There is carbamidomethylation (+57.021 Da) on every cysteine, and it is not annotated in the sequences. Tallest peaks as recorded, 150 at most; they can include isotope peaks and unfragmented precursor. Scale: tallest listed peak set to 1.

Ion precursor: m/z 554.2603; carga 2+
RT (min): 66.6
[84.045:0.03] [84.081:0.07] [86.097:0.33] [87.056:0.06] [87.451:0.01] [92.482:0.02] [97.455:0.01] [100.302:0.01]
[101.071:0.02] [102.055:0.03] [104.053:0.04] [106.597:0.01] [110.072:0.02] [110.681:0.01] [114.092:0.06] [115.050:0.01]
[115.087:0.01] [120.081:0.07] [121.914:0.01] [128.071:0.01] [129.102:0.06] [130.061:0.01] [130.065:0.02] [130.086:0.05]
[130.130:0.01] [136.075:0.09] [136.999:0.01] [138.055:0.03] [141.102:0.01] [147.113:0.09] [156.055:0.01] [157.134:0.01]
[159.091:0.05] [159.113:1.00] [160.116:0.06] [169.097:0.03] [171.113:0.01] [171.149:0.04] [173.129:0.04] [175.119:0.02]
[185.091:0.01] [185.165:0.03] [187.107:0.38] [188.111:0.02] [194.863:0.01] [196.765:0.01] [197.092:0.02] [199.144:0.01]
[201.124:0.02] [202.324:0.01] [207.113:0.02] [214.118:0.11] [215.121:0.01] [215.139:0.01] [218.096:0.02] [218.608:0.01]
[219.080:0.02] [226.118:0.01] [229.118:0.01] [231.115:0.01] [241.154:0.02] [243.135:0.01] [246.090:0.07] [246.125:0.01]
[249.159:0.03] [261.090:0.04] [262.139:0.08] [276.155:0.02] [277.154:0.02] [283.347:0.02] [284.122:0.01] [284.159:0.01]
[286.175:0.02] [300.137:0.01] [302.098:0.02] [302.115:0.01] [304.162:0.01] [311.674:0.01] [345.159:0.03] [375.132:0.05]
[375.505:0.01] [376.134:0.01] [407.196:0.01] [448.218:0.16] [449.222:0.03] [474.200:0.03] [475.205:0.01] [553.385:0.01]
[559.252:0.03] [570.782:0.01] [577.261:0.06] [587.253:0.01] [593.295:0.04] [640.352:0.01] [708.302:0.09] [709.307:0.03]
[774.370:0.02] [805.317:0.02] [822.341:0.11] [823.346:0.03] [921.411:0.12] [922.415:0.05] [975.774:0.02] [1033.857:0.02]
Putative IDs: {"SVVNMEWDK": "99%"}
Mods: none
Molecular formula: C48H74N12O16S
Precursor mass error: -0.5 ppm
Matched intensity: 69%
Cleavages seen: 7 of 8
Source protein: Bifunctional glutamate/proline--tRNA ligase (eprs1, A0A8C4NRT5)
Protein positions: 481-489
Neutral mass: 1106.506 Da
Residues whose order the peaks leave open: S1-V2
Peak identities: 84.045: Imm-E-H2O | 84.081: Imm-K-NH3 | 87.056: Imm-N | 102.055: Imm-E | 104.053: Imm-M | 129.102: y1-H2O | 130.086: y1-NH3 | 147.113: y1 | 159.091: Imm-W | 159.113: a2 | 160.116: a2 M+1 | 169.097: b2-H2O | 171.149: internal VV-CO | 187.107: b2 | 188.111: b2 M+1 | 199.144: internal VV | 214.118: internal VN | 215.121: internal VN M+1 | 218.096: internal NM-CO | 246.090: internal NM | 261.090: internal ME | 262.139: y2 | 286.175: b3 | 302.115: internal WD | 345.159: internal VNM | 375.132: internal NME | 376.134: internal NME M+1 | 448.218: y3 | 449.222: y3 M+1 | 474.200: internal VNME | 475.205: internal VNME M+1 | 559.252: y4-H2O | 577.261: y4 | 708.302: y5 | 709.307: y5 M+1 | 805.317: y6-NH3 | 822.341: y6 | 823.346: y6 M+1 | 921.411: y7 | 922.415: y7 M+1

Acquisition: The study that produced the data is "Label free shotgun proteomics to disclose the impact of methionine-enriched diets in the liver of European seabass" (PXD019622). The sample was prepared from Dicentrarchus labrax. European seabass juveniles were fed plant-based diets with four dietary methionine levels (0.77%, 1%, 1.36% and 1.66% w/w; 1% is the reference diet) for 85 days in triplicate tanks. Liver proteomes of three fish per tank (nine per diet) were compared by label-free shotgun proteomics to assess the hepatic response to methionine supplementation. Digestion: trypsin. Mass spectrometer used: Q Exactive.